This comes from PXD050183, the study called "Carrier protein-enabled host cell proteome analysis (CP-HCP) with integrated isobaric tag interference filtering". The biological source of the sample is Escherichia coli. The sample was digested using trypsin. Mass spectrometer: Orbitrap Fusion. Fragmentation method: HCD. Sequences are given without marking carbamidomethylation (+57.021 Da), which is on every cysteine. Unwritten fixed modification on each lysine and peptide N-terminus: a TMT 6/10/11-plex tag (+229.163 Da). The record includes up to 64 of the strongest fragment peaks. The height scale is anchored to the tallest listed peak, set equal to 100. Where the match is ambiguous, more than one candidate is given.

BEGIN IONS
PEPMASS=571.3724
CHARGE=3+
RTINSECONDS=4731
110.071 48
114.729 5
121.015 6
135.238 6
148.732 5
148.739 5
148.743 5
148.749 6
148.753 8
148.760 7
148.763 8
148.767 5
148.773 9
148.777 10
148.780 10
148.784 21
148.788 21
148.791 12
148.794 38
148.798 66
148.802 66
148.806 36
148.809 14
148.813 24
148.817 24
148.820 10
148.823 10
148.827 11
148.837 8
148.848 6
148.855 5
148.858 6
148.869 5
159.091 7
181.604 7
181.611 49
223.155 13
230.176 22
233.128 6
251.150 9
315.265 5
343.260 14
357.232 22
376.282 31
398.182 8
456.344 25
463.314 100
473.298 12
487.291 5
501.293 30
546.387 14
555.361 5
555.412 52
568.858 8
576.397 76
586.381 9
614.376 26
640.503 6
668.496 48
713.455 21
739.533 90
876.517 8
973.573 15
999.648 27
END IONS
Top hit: IIVLAPYHISK [confident]
Mods: only the fixed ones; Molecular formula: C77[13C]8H140N16[15N]2O18; Precursor mass error: +8.8 ppm; Bond coverage: 10 of 10; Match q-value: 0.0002; From protein: Transcriptional regulator GadE (gadE, P63206); Position in protein: 69-79; Measured neutral mass: 1711.095 Da; Residues the ladder does not order: none
What each peak is: 463.314 = y2; 739.533 = b5; 576.397 = y3; 555.412 = b3; 668.496 = b4; 110.071 = Imm-H; 376.282 = y1; 999.648 = b7; 456.344 = b2; 357.232 = y4++; 713.455 = y4; 973.573 = y6; 343.260 = b1; 223.155 = y2-H2O++; 251.150 = int. HI; 568.858 = b8++; 876.517 = y5; 640.503 = a4; 315.265 = a1; 487.291 = y6++